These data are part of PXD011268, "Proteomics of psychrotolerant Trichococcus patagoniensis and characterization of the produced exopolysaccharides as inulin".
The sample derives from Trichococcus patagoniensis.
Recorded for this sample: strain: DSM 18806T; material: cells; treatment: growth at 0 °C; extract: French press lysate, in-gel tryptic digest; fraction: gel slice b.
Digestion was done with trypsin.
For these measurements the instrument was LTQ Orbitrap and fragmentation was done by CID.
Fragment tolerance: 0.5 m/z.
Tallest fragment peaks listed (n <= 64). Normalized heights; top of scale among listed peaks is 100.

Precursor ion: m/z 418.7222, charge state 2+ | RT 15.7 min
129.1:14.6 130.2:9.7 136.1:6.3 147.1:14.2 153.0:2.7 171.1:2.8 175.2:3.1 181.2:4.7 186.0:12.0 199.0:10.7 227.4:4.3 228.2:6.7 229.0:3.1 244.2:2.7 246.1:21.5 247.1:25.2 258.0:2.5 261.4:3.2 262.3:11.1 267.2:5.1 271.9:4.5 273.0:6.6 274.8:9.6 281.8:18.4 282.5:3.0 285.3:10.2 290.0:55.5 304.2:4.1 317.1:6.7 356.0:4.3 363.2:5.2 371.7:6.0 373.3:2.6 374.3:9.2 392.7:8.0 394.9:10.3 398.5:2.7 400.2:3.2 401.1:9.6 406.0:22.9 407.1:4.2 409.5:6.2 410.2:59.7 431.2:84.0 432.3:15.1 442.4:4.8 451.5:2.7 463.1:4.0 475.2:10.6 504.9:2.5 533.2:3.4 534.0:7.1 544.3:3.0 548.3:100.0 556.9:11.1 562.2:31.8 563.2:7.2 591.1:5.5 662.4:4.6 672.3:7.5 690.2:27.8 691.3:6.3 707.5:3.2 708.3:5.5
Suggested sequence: [Gln->pyro-Glu]-QYMGKVK 0.99
Chemical formula: C38H61N9O10S; Matched intensity: 42%; From protein: Formate acetyltransferase (C8U37_10827, A0A2T5IKY9); Taxon: Trichococcus patagoniensis; Neutral mass: 835.430 Da; Order not fixed by the main ion series: Q1-Y2
Assigned peaks:
- 129.1: y(1)-H2O
- 136.1: imm(Y)
- 147.1: y(1)
- 246.1: y(2)
- 247.1: a(2)
- 258.0: b(2)-NH3
- 281.8: y(5) 2+
- 374.3: y(3)
- 406.0: b(3)
- 407.1: b(3) iso1
- 431.2: y(4)
- 432.3: y(4) iso1
- 463.1: b(4)
- 562.2: y(5)
- 591.1: b(5)
- 672.3: b(6)-H2O
- 690.2: b(6)
- 691.3: b(6) iso1
- 708.3: y(6)-NH3